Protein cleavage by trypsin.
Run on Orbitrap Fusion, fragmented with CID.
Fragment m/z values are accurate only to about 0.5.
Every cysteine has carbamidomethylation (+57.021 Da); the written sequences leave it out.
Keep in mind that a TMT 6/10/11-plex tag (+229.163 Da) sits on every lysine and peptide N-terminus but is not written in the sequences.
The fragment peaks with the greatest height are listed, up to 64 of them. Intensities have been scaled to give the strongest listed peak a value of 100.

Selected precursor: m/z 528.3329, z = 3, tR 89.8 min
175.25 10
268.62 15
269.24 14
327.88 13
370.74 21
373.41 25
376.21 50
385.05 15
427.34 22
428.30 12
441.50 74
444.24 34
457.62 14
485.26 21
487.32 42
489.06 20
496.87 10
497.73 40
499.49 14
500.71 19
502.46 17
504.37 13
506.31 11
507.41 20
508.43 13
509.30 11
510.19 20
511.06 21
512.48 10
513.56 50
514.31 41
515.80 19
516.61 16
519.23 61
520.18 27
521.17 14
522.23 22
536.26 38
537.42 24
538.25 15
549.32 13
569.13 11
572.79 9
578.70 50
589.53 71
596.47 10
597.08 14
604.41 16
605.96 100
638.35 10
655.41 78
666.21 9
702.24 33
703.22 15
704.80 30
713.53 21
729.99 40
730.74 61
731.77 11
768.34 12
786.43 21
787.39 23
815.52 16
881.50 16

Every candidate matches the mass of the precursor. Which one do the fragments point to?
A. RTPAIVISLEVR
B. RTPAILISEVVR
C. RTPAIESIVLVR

Option B.

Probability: 99%
Peak assignments: 175.25 -> y1 | 373.41 -> y3 | 441.50 -> b6++ | 485.26 -> y4-NH3 | 487.32 -> b2 | 497.73 -> b7++ | 500.71 -> y9++ | 502.46 -> y4 | 589.53 -> y5 | 605.96 -> b9++ | 638.35 -> b4-NH3 | 655.41 -> b4 or b10++ | 702.24 -> y6 | 703.22 -> y6 M+1 | 815.52 -> y7 | 881.50 -> b6